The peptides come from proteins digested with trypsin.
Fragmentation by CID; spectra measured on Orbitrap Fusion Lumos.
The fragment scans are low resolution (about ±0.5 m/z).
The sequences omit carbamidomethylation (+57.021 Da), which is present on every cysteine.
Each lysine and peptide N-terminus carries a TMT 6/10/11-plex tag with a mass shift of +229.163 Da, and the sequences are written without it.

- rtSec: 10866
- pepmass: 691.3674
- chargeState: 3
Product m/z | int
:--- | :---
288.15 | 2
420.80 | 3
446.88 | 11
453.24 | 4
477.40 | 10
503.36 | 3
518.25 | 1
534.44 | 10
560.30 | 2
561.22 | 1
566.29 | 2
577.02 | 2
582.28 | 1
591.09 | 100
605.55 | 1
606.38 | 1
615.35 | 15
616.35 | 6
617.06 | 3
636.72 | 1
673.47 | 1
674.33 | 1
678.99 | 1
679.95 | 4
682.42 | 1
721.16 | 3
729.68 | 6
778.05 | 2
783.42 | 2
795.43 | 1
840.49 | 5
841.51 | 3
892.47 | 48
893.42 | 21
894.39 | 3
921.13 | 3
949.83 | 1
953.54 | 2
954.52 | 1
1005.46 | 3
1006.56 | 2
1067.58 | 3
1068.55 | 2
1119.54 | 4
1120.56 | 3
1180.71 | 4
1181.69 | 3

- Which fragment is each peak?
  892.47 -> y7, 446.88 -> y7++, 1005.46 -> y8, 503.36 -> y8++, 1119.54 -> y9, 617.06 -> y10++, 615.35 -> b5, 783.42 -> b7, 840.49 -> b8, 953.54 -> b9, 477.40 -> b9++, 1067.58 -> b10, 534.44 -> b10++, 1180.71 -> b11, 591.09 -> b11++, 616.35 -> b5 isotope, 841.51 -> b8 isotope, 893.42 -> y7 isotope, 954.52 -> b9 isotope, 1006.56 -> y8 isotope, 1068.55 -> b10 isotope, 1120.56 -> y9 isotope, 1181.69 -> b11 isotope

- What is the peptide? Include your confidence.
  AGSGIPAGINIPNYDDLR
Assignment confidence: 99%

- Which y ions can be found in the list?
  y7, y8, y9 and y10.

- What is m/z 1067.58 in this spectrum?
  The peak at m/z 1067.58 belongs to b10, i.e. the first 10 residues (AGSGIPAGIN), charge 1+.

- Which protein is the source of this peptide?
  Dipeptidyl peptidase 3 (Dpp3, O55096), residues 382 to 399; number of other genes with the same peptide: 2.

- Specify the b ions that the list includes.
  b5, b7, b8, b9, b10 and b11.